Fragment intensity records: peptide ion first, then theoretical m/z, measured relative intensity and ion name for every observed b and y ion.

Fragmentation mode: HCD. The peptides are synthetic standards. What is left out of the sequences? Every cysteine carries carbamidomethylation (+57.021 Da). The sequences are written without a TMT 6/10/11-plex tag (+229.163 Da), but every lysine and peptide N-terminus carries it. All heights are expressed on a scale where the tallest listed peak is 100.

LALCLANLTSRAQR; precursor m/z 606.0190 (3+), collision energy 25
985.570,19 b7+
871.527,18 b6+
831.480,100 y7+
821.469,99 b13++
800.490,25 b5+
737.401,55 y13++
721.921,10 b11++
701.883,17 y12++
687.406,43 b4+
527.375,24 b3+
473.265,10 y8++
416.243,8 y7++
414.291,20 b2+
374.215,11 y3+
343.254,22 b1+
303.178,5 y2+
175.119,71 y1+

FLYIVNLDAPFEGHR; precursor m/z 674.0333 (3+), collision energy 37
1278.729,1 b9+
1254.623,3 y11+
1207.692,4 b8+
1155.554,13 y10+
1092.666,1 b7+
1041.511,9 y9+
979.581,22 b6+
928.427,35 y8+
865.539,32 b5+
813.400,45 y7+
766.470,93 b4+
742.363,63 y6+
653.386,100 b3+
645.310,17 y5+
498.242,11 y4+
490.323,32 b2+
407.204,3 y7++
377.239,11 b1+
371.685,19 y6++
369.199,19 y3+
323.159,1 y5++
312.178,2 y2+
175.119,15 y1+

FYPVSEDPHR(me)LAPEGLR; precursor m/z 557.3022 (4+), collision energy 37
1067.525,2 b7+
843.950,2 y15++
823.455,1 b5+
795.423,6 y14++
755.441,5 y7+
745.889,42 y13++
736.423,8 b4+
702.373,6 y12++
642.357,4 y6+
637.852,7 y11++
637.355,2 b3+
580.338,85 y10++
571.320,11 y5+
540.302,100 b2+
531.812,5 y9++
474.267,1 y4+
463.283,2 y8++
387.228,4 y10+++
377.239,21 b1+
345.224,8 y3+
286.164,3 y5++
175.119,8 y1+

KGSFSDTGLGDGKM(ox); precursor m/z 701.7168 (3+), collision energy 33
1238.678,3 b8+
1181.657,2 b7+
1138.561,1 y9+
1080.609,6 b6+
1023.534,6 y8+
922.487,6 y7+
878.550,2 b4+
865.465,1 y6+
790.920,5 b12++
762.409,38 b11++
752.381,18 y5+
731.482,1 b3+
704.895,13 b10++
695.360,10 y4+
676.385,36 b9++
619.843,63 b8++
591.332,22 b7++
587.428,4 b1+
580.333,19 y3+
540.808,100 b6++
523.311,2 y2+
483.295,8 b5++
439.779,8 b4++
433.236,2 y6++
376.694,2 y5++
366.244,6 b3++
348.183,1 y4++
322.728,2 b2++
294.218,4 b1++
166.053,12 y1+

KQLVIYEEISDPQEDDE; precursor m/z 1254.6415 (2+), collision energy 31
1777.015,25 b11+
1661.988,6 b10+
1574.956,15 b9+
1468.560,1 y12+
1461.872,16 b8+
1332.829,13 b7+
1203.786,13 b6+
1181.115,11 b16++
1176.454,1 y10+
1123.601,10 b15++
1066.088,10 b14++
1047.411,3 y9+
1040.723,32 b5+
1001.567,11 b13++
937.537,3 b12++
934.327,6 y8+
927.639,28 b4+
889.011,90 b11++
847.295,10 y7+
831.498,11 b10++
828.571,12 b3+
787.982,21 b9++
732.268,100 y6+
731.440,40 b8++
715.487,6 b2+
635.216,3 y5+
587.428,7 b1+
507.157,3 y4+
263.087,2 y2+

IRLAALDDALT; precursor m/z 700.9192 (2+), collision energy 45
1168.689,2 b9+
1097.652,39 b8+
982.625,18 b7+
867.598,4 b6+
754.514,11 b5+
683.477,5 b4+
612.439,2 b3+
584.848,3 b9++
549.329,100 b8++
499.355,9 b2+
491.816,51 b7++
434.303,7 b6++
377.760,10 b5++
343.254,11 b1+
233.150,4 y2+
120.066,10 y1+